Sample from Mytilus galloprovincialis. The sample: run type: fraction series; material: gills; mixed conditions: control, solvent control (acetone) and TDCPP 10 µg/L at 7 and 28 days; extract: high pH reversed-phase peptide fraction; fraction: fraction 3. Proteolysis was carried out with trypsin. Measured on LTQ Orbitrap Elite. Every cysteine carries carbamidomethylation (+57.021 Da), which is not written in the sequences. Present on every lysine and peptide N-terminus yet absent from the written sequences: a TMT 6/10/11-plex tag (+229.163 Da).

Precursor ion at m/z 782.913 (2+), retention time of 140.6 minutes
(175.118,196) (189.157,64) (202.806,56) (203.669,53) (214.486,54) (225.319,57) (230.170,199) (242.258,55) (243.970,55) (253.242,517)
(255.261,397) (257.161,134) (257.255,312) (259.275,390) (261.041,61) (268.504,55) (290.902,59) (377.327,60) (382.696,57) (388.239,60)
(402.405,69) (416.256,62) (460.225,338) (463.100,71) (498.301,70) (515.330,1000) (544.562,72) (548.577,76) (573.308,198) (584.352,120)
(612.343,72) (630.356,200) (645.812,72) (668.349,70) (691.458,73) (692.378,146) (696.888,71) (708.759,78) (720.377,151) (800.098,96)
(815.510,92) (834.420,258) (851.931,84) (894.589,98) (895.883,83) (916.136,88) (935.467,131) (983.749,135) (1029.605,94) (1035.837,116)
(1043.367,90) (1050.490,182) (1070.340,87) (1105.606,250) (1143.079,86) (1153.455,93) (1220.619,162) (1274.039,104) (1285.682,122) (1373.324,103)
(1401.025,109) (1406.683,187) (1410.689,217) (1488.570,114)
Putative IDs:
#1 DDLFNTN[Deamidated]AGIVR - almost certain
Mods: deamidation on N7; Intensity explained: 40%; Backbone bonds with an ion: 8 of 11; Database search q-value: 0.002; Precursor neutral mass: 1563.811 Da; Order not fixed by the main ion series: A8-V11
Peak identities: 175.12: y1, 515.33: y5, 630.36: y6, 1105.61: y10, 1220.62: y11, 460.23: b2, 573.31: b3, 720.38: b4, 834.42: b5, 935.47: b6, 1050.49: b7, 257.16: y2-NH3, 498.30: y5-NH3, 692.38: a4, 230.17: tag ion